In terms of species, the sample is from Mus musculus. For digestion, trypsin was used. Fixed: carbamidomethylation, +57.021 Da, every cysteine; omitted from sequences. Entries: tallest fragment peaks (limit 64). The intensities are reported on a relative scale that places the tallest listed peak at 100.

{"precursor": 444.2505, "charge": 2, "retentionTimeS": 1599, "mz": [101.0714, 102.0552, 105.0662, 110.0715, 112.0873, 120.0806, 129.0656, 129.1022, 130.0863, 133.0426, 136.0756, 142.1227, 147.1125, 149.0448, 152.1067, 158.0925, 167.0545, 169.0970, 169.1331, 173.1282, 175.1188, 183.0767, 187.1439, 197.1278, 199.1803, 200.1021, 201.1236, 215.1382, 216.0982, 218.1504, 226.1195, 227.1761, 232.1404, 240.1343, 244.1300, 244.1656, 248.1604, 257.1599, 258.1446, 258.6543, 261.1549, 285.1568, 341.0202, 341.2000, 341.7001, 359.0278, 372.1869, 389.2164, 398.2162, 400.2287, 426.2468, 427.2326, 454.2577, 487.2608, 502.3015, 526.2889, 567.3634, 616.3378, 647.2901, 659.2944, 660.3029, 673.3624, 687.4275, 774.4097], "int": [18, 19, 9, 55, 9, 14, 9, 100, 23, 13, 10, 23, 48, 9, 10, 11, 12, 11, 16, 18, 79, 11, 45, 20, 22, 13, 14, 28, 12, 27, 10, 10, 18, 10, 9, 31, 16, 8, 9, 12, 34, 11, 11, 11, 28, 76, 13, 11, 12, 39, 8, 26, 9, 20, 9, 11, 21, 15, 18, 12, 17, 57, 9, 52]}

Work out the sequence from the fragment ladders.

At charge 2+, a precursor m/z of 444.2505 gives a neutral mass of 886.486 Da.

y series (read from the C-terminus; start 19.018, water plus a proton):
y1 147.1125: +128.0947 = K
y2 261.1549: +114.0424 = N
y3 389.2164: +128.0615 = Q
y4 502.3015: +113.0851 = L/I
y5 616.3378: +114.0363 = N
y6 673.3624: +57.0246 = G
y7 774.4097: +101.0473 = T
Between the last y ion and the whole peptide (MH+): 113.08 = L/I

Assigned peptide LTGNLQNK, theoretical mass 886.487 Da. The masses do not tell L from I, so that choice is not read from the ladders.

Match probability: 0.99
Peaks accounted for:
| m/z | ion |
|---|---|
| 129.1022 | y1-H2O |
| 673.3624 | y6 |
| 774.4097 | y7 |
| 147.1125 | y1 |
| 187.1439 | a2 |
| 261.1549 | y2 |
| 244.1656 | a3 |
| 215.1382 | b2 |
| 130.0863 | y1-NH3 |
| 197.1278 | b2-H2O |
| 101.0714 | immonium Q |
| 616.3378 | y5 |
| 372.1869 | y3-NH3 |
| 285.1568 | int(GNL) |
| 389.2164 | y3 |
| 502.3015 | y4 |
| 244.1300 | y2-NH3 |